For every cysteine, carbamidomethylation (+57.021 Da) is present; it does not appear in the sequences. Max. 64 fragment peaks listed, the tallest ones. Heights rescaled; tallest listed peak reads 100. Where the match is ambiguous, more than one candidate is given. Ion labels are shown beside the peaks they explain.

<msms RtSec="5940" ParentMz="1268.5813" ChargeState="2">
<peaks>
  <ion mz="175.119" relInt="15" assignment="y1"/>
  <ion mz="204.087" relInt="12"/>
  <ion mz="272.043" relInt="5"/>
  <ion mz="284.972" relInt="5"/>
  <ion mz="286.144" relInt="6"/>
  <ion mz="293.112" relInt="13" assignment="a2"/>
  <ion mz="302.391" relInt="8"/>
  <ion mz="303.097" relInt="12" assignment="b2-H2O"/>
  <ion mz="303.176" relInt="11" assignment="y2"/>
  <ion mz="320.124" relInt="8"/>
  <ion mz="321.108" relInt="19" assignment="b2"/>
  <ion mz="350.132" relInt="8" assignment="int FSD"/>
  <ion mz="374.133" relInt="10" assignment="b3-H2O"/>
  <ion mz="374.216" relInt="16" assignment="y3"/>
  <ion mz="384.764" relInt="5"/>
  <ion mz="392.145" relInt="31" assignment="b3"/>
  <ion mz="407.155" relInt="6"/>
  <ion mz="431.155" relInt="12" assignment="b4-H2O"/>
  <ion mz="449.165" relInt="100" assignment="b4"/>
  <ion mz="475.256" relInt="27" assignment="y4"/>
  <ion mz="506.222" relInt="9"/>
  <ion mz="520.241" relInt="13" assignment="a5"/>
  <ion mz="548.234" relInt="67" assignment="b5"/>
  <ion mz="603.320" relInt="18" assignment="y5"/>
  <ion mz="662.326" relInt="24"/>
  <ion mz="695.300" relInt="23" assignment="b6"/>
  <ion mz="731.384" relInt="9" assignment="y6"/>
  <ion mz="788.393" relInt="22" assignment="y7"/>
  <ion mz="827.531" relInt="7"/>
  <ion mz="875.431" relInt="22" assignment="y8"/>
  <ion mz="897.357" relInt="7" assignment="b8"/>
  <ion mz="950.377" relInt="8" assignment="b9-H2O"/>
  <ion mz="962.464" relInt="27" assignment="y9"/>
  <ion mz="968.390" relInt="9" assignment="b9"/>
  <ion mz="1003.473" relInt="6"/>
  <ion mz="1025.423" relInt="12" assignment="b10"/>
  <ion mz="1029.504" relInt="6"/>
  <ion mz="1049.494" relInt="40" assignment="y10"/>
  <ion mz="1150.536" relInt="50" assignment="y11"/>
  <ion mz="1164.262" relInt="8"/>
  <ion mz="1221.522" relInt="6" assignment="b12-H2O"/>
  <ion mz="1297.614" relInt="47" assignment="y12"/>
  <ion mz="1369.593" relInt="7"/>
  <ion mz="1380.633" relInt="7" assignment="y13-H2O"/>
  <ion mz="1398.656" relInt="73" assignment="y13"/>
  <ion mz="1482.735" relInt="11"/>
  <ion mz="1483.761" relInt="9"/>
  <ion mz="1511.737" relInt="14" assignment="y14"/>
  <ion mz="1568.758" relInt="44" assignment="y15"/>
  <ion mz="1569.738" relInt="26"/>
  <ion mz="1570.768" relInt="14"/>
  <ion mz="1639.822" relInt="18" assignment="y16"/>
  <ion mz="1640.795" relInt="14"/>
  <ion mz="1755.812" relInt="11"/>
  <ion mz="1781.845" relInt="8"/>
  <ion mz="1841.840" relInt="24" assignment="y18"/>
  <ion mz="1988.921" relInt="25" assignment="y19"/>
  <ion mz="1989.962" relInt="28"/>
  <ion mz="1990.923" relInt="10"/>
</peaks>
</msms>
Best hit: (+42.01)-DYAGVFSDAGLTFTSSSGQQTAQR
Reliability: high
Not ruled out: none
Modifications: acetylation on the N-terminus
Molecular formula: C108H162N30O41
Calculated monoisotopic mass: 2535.1514 Da
Error: -1.3 ppm
Share of listed intensity explained: 77%
Backbone bonds with an ion: 21 of 23
Taxon: Homo sapiens
Precursor neutral mass: 2535.148 Da
Order taken from the database: D1-Y2, S7-D8

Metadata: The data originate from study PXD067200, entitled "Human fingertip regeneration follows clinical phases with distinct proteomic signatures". Organism(s): Homo sapiens. Cleaved with trypsin. Tandem mass spectra were obtained on Q Exactive HF.